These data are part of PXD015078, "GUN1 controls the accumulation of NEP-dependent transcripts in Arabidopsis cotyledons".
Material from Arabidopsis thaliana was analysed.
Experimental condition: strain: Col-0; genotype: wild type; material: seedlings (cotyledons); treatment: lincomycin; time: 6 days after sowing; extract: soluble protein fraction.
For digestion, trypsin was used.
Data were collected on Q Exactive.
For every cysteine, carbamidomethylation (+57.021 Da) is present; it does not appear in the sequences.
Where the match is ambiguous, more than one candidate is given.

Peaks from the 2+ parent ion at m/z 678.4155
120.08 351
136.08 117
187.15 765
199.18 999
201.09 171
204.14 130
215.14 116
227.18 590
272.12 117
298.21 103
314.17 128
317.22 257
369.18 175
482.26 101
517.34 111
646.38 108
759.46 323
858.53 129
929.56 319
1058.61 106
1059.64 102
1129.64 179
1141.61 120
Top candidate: LLAEAVLESIIGK
Estimated confidence: very high, 99%
Mods: none; Formula: C62H110N14O19; Intensity explained: 67%
Interpreted peaks:
a2	199.18
b2	227.18
y7	759.46
y9	929.56
y3	317.22
y11	1129.64
int(AE)	201.09
y2	204.14
y8	858.53
int(LAE)	314.17
int(AEA)	272.12
y5	517.34
y6	646.38
y10	1058.61
b3	298.21